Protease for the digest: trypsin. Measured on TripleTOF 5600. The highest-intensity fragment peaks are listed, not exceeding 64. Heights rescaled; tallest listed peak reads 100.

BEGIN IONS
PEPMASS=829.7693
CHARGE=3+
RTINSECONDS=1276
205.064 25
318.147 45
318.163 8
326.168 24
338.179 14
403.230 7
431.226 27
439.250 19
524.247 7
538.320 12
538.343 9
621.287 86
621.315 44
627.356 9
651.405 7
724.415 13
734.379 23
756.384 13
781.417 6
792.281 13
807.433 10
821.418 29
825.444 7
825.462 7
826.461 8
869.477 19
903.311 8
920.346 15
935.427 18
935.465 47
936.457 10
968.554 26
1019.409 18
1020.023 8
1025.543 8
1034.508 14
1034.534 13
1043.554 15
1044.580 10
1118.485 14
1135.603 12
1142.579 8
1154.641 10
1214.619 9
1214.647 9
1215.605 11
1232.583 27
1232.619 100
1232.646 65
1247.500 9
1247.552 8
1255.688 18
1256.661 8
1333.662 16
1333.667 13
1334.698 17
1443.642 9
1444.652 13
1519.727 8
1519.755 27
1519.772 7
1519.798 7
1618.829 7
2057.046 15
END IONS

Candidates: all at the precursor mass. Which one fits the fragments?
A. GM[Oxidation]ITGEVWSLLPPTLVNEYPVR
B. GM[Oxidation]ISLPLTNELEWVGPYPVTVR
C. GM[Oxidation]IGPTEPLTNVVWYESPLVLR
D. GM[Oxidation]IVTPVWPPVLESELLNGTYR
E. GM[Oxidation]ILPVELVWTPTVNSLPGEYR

Select E (GM[Oxidation]ILPVELVWTPTVNSLPGEYR).

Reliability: very high
Peaks accounted for:
205.064 → b2
318.147 → b3
326.168 → internal PVE
338.179 → y2
431.226 → b4
524.247 → y4
538.320 → internal PVELV
621.287 → y5
627.356 → b6
734.379 → y6
756.384 → b7
821.418 → y7
869.477 → b8
935.465 → y8
968.554 → b9
1020.023 → y18-H2O^2
1034.534 → y9
1154.641 → b10
1214.619 → y11-H2O
1215.605 → y11-NH3
1232.619 → y11
1255.688 → b11
1333.667 → y12
1334.698 → b12-H2O
1519.755 → y13
1618.829 → y14
2057.046 → y18